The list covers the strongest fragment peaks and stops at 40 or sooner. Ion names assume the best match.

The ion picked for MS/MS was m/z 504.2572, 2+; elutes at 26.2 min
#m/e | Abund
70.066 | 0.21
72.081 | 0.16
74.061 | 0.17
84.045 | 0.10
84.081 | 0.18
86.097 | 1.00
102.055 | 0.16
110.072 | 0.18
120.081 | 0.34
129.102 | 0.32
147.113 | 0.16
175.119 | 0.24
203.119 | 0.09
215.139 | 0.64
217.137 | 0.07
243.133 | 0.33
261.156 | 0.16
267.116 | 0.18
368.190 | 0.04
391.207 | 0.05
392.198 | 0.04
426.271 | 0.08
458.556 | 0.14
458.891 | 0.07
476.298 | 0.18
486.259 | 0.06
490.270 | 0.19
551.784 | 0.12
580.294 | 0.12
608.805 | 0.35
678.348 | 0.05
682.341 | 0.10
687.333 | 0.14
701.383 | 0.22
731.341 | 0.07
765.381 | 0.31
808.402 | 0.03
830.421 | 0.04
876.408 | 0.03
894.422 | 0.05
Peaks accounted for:
- 70.066: immonium P
- 72.081: immonium V
- 74.061: immonium T
- 84.045: immonium E-H2O
- 84.081: immonium K-NH3
- 86.097: immonium L/I
- 102.055: immonium E
- 129.102: y1-H2O
- 147.113: y1
- 215.139: a2
- 243.133: b2
- 426.271: y4-CH4SO
- 490.270: y4
- 678.348: y6
- 701.383: y7-CH4SO
- 765.381: y7
- 830.421: y8-CH4SO
- 876.408: y8-H2O
- 894.422: y8
Peptide: LESTSPM(+15.99)VK
ID confidence: 99%
Also possible: none found
Modified residues: oxidation on M7
Elemental formula: C42H74N10O16S
Error: -0.6 ppm
From protein: Nuclear receptor corepressor 1 (Ncor1, Q60974)
Protein's organism: Mus musculus

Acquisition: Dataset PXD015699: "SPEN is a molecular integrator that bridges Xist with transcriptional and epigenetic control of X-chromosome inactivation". Origin (species): Mus musculus. Proteins were proteolysed with trypsin. Which instrument and fragmentation? Q Exactive HF-X and HCD.